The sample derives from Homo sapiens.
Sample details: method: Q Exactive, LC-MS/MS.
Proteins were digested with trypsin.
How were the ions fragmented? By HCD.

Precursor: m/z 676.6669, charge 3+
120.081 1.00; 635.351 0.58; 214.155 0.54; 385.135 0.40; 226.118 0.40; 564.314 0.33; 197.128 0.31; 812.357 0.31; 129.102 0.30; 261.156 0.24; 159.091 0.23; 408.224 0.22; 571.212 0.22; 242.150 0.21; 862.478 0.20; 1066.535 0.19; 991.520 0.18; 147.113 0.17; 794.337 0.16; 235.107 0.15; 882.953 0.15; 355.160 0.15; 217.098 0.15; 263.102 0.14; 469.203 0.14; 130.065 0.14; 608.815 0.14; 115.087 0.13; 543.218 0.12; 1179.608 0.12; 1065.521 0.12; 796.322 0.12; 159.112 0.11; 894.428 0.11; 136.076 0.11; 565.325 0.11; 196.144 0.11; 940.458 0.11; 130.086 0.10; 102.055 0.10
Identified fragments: y1+ at 147.113 | y2+ at 261.156 | y3+ at 408.224 | y5+ at 564.314 | y6+ at 635.351 | y8+ at 862.478 | y9+ at 991.520 | y11++ at 608.815 | b2+ at 242.150 | b7+ at 812.357 | y1-H2O+ at 129.102 | y1-NH3+ at 130.086 | a2+ at 214.155 | internal PQ at 226.118 | internal PQE at 355.160 | internal PN[+0.9840]GD at 385.135 | internal PQEN at 469.203 | internal PN[+0.9840]GDW at 571.212 | imm(E) at 102.055 | imm(F) at 120.081 | imm(W) at 159.091
Peptide: QLPN[+0.9840]GDWPQENIAGVFNK (prob. 0.98)
Explained intensity: 70%
Cleavages seen: 9 of 17
Source protein: Lanosterol synthase (LSS, P48449)
Protein positions: 681-698
Species: Homo sapiens
Precursor neutral mass: 2026.979 Da
Order not fixed by the main ion series: Q1-L2, P3-W7, P8-Q9, N11-I12, G14-V15